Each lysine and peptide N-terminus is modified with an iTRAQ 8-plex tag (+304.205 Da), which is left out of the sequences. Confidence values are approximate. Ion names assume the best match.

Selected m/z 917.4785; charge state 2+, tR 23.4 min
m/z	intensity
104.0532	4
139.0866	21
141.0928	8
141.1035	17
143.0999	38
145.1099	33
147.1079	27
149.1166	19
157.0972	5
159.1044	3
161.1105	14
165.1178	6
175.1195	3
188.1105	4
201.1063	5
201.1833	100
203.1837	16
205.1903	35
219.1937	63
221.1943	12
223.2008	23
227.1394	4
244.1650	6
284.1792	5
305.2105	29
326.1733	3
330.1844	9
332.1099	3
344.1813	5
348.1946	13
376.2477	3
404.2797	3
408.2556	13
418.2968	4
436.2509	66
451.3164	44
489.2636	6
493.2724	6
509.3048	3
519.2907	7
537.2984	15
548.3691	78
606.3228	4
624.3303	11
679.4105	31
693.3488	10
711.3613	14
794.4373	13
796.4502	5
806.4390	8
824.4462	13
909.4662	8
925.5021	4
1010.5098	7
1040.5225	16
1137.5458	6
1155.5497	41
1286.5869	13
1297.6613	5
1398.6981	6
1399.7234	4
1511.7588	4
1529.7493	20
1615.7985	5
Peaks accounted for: 451.3164 is y1, 548.3691 is y2, 679.4105 is y3, 794.4373 is y4, 909.4662 is y5, 1010.5098 is y6, 1297.6613 is y9, 1398.6981 is y10, 436.2509 is b1, 537.2984 is b2, 624.3303 is b3, 711.3613 is b4, 824.4462 is b5, 925.5021 is b6, 1040.5225 is b7, 1155.5497 is b8, 1286.5869 is b9, 519.2907 is b2-H2O, 606.3228 is b3-H2O, 693.3488 is b4-H2O, 806.4390 is b5-H2O, 1137.5458 is b8-H2O, 408.2556 is a1, 509.3048 is a2, 796.4502 is a5, 332.1099 is internal TDD, 104.0532 is imm(M), 305.2105 is tag ion
Peptide: MTSSLTDDMPK
ID confidence: 0.99
PTMs: only the fixed ones
Elemental formula: C63[13C]14H132N18[15N]2O26S2
Mass error: -2.7 ppm
Share of listed intensity explained: 46%
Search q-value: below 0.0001
Residues whose order the peaks leave open: none

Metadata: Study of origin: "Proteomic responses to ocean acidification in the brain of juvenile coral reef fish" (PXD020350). Source species: Acanthochromis polyacanthus. Recorded for this sample: material: whole brain; time: juvenile, 5 weeks old; extract: protein, tryptic peptides, SCX fractionated; mixed channels: control and elevated CO2 (short-term, long-term, inter-generational) for sensitive and tolerant parental phenotypes. Proteins were digested with trypsin. The instrument was Q Exactive HF.